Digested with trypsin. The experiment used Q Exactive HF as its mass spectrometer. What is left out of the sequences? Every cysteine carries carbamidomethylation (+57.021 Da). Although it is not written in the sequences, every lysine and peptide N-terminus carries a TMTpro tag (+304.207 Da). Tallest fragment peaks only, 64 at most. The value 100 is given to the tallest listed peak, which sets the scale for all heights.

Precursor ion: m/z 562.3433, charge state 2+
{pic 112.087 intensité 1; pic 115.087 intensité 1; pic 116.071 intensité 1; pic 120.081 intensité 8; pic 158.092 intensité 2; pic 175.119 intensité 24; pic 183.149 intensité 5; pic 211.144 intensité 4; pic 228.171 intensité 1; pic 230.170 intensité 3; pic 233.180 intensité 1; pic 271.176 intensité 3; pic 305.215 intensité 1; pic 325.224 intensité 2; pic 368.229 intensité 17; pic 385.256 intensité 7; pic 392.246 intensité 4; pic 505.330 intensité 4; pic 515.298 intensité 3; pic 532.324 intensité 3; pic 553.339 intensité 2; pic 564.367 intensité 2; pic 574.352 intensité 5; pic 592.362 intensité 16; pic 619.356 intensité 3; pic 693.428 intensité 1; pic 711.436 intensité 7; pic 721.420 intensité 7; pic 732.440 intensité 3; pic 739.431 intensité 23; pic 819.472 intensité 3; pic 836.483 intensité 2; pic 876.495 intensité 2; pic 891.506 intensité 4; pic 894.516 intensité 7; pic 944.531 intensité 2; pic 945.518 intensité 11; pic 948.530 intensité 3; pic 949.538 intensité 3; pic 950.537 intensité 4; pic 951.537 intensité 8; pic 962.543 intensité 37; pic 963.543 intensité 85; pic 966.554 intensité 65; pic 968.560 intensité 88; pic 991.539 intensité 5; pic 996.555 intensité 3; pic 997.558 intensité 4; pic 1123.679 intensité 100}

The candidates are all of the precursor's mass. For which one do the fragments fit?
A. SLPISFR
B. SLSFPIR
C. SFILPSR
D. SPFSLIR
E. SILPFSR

SLSFPIR, listed as B.

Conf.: 0.98
Fragment annotation: 112.087 = R-NH3 immonium, 120.081 = F immonium, 158.092 = y1-NH3, 175.119 = y1, 271.176 = y2-NH3, 305.215 = whole tag, 368.229 = y3-NH3, 385.256 = y3, 392.246 = b1, 505.330 = b2, 515.298 = y4-NH3, 532.324 = y4, 553.339 = precursor-H2O++, 564.367 = a3, 574.352 = b3-H2O, 592.362 = b3, 619.356 = y5, 711.436 = a4, 721.420 = b4-H2O, 732.440 = y6, 739.431 = b4, 836.483 = b5, 1123.679 = precursor